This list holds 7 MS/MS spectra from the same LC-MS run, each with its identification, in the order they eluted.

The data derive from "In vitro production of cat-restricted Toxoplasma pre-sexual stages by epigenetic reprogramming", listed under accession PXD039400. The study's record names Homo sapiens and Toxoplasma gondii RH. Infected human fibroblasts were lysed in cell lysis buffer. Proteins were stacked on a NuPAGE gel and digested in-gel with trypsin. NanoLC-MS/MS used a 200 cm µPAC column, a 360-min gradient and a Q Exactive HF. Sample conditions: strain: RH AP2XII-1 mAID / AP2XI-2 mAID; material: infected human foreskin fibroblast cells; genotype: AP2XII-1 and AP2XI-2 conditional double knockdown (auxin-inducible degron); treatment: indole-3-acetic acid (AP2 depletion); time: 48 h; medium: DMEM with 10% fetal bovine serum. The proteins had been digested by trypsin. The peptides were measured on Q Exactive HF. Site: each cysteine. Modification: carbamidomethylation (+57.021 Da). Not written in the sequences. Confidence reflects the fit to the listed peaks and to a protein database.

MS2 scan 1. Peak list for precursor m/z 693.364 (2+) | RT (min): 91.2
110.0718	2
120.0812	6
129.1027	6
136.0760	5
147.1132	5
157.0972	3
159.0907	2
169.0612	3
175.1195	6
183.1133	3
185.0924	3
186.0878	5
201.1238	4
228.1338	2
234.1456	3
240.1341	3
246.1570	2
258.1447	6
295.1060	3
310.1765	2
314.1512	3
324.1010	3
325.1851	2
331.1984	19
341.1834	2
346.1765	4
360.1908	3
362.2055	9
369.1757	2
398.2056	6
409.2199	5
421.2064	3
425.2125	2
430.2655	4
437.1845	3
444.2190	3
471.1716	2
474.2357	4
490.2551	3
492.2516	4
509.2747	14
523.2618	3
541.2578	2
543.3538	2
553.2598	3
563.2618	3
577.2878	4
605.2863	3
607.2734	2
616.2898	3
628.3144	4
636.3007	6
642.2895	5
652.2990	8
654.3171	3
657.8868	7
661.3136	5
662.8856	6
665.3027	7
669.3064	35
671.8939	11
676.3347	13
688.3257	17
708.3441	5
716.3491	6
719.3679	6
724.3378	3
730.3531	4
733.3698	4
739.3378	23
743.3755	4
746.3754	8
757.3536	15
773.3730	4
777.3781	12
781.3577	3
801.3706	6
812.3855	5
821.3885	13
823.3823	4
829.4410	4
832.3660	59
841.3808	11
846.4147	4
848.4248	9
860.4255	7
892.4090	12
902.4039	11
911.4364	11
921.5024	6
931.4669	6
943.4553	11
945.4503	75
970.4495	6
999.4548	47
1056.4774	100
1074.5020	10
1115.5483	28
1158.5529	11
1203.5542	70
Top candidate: VAFM(ox)NTYLVPSK (confidence 0.90)
Intensity explained: 6%; Source protein: Putative transmembrane protein (BN1205_063610, B9PWK6)
Fragment assignments:
mz,ion
147.1132,y1
234.1456,y2
331.1984,y3
430.2655,y4
543.3538,y5
921.5024,y8
129.1027,y1-H2O
120.0812,Imm-F
136.0760,Imm-Y
Apparently also in the isolation window: SPFGPYSQDFSR (2+), giving y1 175.1195, b2 185.0924, y3 409.2199, y6 739.3378, y7 902.4039, y8 999.4548, y9 1056.4774

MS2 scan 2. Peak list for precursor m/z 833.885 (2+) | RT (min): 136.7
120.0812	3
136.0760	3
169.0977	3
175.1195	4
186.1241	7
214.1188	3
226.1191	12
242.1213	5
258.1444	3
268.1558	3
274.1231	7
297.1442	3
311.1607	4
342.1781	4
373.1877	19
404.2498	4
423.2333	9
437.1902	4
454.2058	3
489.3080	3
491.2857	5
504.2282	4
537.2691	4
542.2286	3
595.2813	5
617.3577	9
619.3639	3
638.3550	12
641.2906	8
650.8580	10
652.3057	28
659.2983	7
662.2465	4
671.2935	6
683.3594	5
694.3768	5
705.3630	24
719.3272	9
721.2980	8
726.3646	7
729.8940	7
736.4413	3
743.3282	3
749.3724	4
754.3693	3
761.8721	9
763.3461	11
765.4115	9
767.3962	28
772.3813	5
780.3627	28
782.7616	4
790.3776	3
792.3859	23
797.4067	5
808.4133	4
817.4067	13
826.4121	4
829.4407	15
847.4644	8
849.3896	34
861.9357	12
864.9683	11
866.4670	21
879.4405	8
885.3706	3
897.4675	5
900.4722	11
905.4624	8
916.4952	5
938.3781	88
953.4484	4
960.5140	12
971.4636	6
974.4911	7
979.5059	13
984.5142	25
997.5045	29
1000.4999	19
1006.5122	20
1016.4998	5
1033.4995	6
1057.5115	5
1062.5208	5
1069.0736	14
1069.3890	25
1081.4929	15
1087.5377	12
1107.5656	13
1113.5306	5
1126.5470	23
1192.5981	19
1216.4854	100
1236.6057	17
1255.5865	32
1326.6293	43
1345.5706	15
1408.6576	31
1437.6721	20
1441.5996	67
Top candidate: CAENWTLSPANFEK (confidence 0.90)
Intensity explained: 8%; Source protein: SAG-related sequence SRS47A (TGRH88_038800, A0A7J6JXN3)
Fragment assignments:
mz,ion
537.2691,y4
705.3630,y6
792.3859,y7
905.4624,y8
1006.5122,y9
1192.5981,y10
258.1444,y2-H2O
120.0812,Imm-F
Apparently also in the isolation window: NVQAEEMVEFSSGLK (2+), giving b2 214.1188, b3 342.1781, y4 404.2498, b6 671.2935, y7 767.3962, y9 997.5045, y10 1126.5470, y11 1255.5865, y12 1326.6293

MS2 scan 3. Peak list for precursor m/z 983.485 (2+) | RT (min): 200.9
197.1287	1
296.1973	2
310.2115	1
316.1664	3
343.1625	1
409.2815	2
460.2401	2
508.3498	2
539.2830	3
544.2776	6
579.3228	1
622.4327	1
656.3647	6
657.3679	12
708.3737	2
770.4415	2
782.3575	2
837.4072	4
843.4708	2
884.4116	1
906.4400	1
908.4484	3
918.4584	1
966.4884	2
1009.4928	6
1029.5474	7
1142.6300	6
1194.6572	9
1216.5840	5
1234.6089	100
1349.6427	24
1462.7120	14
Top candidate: STPAFLDPQTAEEYLQR (confidence 0.99)
Intensity explained: 71%
Fragment assignments:
mz,ion
579.3228,y4
708.3737,y5
837.4072,y6
908.4484,y7
1009.4928,y8
1234.6089,y10
1349.6427,y11
1462.7120,y12
1216.5840,y10-H2O
316.1664,internal PAF
544.2776,internal PAFLD

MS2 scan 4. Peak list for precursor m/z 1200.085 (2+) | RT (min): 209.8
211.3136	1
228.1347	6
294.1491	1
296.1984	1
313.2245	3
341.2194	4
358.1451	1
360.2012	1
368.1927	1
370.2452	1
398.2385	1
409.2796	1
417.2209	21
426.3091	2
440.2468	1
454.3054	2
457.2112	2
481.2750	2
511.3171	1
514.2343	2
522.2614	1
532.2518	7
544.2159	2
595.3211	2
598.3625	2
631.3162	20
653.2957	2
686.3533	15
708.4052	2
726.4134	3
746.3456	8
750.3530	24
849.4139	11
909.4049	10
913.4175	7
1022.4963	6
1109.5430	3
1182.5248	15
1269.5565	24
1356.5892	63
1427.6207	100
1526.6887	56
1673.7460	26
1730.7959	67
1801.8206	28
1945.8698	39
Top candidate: AGVLLGSAGFVASSCLYDVDGGQR (confidence 0.99)
Intensity explained: 86%; Source protein: Prohibitin (BN1205_103680, B9PP22)
Fragment assignments:
mz,ion
360.2012,y3
417.2209,y4
532.2518,y5
631.3162,y6
746.3456,y7
909.4049,y8
1022.4963,y9
1182.5248,y10
1269.5565,y11
1356.5892,y12
1427.6207,y13
1526.6887,y14
1673.7460,y15
1730.7959,y16
1801.8206,y17
1945.8698,y19
228.1347,b3
341.2194,b4
454.3054,b5
511.3171,b6
598.3625,b7
726.4134,b9
514.2343,y5-H2O
708.4052,b9-H2O
313.2245,a4
426.3091,a5

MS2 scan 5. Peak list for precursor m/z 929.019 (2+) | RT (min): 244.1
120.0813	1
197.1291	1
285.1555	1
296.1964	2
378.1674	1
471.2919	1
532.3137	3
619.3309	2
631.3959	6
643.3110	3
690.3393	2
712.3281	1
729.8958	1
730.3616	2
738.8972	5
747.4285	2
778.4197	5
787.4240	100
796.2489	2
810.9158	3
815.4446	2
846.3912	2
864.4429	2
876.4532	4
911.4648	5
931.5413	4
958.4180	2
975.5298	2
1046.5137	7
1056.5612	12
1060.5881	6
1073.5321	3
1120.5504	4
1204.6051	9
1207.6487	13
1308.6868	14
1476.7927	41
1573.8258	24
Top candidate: VALPPATFESNVPFVLR (confidence 0.90)
Intensity explained: 75%
Fragment assignments:
mz,ion
631.3959,y5
931.5413,y8
1060.5881,y9
1207.6487,y10
1308.6868,y11
1476.7927,y13
738.8972,y13++
1573.8258,y14
787.4240,y14++
729.8958,y13-H2O++
778.4197,y14-H2O++
197.1291,internal VP
378.1674,internal TFE
643.3110,internal PPATFE
120.0813,Imm-F

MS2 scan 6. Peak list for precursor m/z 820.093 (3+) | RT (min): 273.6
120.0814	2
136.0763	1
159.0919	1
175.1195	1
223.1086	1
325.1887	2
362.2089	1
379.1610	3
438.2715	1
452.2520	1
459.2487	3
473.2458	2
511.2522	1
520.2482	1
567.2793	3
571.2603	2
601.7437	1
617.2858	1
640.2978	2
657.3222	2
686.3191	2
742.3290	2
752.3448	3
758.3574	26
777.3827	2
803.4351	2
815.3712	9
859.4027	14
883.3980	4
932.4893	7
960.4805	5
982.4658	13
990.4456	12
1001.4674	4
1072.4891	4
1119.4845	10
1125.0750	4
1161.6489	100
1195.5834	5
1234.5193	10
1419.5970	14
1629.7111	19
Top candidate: LLQTLFLPLNADEMTPSDFHR (confidence 0.90)
Intensity explained: 42%
Fragment assignments:
mz,ion
175.1195,y1
459.2487,y3
758.3574,y6
859.4027,y7
990.4456,y8
1119.4845,y9
1234.5193,y10
1419.5970,y12
1629.7111,y14
815.3712,y14++
438.2715,b4-H2O
325.1887,internal PLN
362.2089,internal TLF
511.2522,internal PLNAD
640.2978,internal PLNADE
120.0814,Imm-F

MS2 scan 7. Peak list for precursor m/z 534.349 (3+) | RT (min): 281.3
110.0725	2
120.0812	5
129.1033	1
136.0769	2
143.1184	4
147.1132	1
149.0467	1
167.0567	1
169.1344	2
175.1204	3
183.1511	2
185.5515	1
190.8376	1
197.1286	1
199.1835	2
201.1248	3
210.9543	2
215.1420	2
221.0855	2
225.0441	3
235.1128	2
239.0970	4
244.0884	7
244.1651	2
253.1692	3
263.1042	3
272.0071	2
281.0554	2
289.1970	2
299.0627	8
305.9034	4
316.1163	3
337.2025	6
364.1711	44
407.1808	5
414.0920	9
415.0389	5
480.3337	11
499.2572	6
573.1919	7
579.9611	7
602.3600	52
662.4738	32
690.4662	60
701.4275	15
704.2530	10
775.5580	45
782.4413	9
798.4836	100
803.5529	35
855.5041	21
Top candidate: RPLLPLLPVSLNLR (confidence 0.99)
Intensity explained: 64%
Fragment assignments:
mz,ion
175.1204,y1
602.3600,y5
701.4275,y6
798.4836,y7
480.3337,b4
289.1970,b5++
690.4662,b6
803.5529,b7
662.4738,a6
775.5580,a7
169.1344,internal PV-CO
197.1286,internal PV
201.1248,internal SL